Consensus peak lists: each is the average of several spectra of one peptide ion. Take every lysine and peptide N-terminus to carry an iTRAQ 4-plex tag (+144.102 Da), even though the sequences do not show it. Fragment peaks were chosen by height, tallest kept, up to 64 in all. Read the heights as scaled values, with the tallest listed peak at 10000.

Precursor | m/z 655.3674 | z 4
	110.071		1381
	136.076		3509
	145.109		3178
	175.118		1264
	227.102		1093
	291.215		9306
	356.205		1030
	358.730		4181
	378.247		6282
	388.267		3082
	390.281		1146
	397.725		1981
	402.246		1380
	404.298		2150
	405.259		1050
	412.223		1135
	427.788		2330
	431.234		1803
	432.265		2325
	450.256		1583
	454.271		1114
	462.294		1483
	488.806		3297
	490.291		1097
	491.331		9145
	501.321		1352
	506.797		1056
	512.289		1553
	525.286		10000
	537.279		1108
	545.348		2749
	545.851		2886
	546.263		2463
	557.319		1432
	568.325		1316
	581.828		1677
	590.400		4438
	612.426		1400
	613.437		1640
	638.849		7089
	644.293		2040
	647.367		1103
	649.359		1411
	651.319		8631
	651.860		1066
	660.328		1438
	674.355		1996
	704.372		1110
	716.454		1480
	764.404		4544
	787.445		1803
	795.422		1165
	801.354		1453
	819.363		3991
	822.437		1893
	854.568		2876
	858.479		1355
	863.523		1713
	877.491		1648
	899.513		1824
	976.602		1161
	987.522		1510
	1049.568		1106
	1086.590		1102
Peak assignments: y1 +K (291.215) | y2 +S (378.247) | y3 +I (491.331) | y4 +V (590.400) | y19^3 (787.445) | b5 (822.437) | b7 +IN (1049.568) | b7^2 (525.286) | b8^2 +I (581.828) | b9^2 +N (638.849) | b10^2 +M (704.372) | b12-18^2 (795.422) | imm(H) (110.071) | imm(Y) (136.076) | tag ion (145.109)
Top hit: NRFPYININMVTLNGHVISK
Certainty: very strong
Competing matches: -
Modifications: only the fixed ones
Monoisotopic mass: 2617.4406 Da
Explained intensity: 40%
Backbone bonds with an ion: 10 of 19

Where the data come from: Organism(s): Plasmodium falciparum. Fragment ions were generated by HCD.